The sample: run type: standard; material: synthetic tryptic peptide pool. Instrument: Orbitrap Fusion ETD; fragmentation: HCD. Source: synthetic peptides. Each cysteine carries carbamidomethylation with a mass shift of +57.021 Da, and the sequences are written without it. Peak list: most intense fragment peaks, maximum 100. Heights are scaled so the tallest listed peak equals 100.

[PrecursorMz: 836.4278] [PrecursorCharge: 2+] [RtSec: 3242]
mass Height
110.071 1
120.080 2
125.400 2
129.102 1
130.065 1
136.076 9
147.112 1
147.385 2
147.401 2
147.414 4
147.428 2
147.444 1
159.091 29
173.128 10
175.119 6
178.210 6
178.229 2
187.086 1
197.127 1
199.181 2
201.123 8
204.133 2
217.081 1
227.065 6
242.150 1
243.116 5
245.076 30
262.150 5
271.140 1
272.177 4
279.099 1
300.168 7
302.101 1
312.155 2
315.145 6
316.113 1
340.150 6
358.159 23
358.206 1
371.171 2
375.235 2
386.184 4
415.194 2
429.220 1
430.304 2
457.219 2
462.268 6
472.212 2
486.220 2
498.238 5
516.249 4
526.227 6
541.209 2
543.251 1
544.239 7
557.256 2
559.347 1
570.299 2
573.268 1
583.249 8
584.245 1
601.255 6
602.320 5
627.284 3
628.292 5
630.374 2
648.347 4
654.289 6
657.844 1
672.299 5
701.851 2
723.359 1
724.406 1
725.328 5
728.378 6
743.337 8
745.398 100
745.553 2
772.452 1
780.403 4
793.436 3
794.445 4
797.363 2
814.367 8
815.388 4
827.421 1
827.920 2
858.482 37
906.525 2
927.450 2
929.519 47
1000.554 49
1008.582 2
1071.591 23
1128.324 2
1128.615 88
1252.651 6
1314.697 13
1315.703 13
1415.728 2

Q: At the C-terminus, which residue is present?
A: That is serine (S).

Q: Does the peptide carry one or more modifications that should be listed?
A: Nope.

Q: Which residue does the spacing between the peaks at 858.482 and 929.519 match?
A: gap=71.037; residue=alanine (A); residue mass=71.037

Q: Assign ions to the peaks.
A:
y6: 745.398
y11: 1128.615
y9: 1000.554
y8: 929.519
y7: 858.482
b2: 245.076
imm. W: 159.091
y10: 1071.591
b3: 358.159
y12 13C: 1315.703
y12: 1314.697
b5-H2O: 583.249
b8: 814.367
b7: 743.337
y2-H2O: 201.123
int. LW: 300.168
b4: 544.239
b5: 601.255
y6-NH3: 728.378
y4: 462.268
b4-H2O: 526.227
int. WGA: 315.145
b6-H2O: 654.289
b2-H2O: 227.065
b3-H2O: 340.150
b6: 672.299
b7-H2O: 725.328
a4: 516.249
y5: 648.347
int. WGAA: 386.184
int. LW-CO: 272.177
int. DLWG: 472.212
int. DLW: 415.194
b9: 927.450
prec-NH3++: 827.920
int. GAAA: 271.140
a2: 217.081
a5: 573.268
b5-H2O 13C: 584.245
prec-H2O++: 827.421
y12++: 657.844

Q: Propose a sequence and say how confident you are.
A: EDLWGAAALPWRSLS [99%]

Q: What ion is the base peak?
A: The m/z 745.398 peak is y6, meaning the last 6 residues (PWRSLS), charge 1+.

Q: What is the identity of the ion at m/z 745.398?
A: m/z: 745.398 | Ion: y6 | Description: the last 6 residues (PWRSLS), charge 1+